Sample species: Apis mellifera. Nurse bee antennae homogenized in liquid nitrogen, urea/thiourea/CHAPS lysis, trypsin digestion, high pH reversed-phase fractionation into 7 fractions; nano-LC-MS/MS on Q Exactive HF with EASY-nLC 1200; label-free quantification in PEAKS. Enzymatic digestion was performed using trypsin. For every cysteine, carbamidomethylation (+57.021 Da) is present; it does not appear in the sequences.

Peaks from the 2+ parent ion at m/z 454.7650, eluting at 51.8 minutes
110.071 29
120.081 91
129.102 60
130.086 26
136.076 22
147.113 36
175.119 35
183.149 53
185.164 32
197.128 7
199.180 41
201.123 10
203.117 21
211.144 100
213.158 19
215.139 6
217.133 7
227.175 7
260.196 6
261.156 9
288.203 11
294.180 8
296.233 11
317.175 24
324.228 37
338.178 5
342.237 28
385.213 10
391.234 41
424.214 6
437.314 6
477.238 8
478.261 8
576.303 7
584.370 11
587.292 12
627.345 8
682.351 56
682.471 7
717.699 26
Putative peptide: LIGFSPFK (confidence 0.99)
PTMs: none | Precursor mass error: -1.4 ppm | Explained intensity: 40% | Cleavages seen: 5 of 7 | From protein: Nucleolar protein 56 (LOC100578005, A0A7M7GFA0) | Location: 48-55 | Order not fixed by the main ion series: G3-F4
Peak annotations:
y_1: 147.113
y_2: 294.180
y_3: 391.234
y_4: 478.261
y_6: 682.351
b_2: 227.175
y_1-H2O: 129.102
y_1-NH3: 130.086
a_2: 199.180
immonium F: 120.081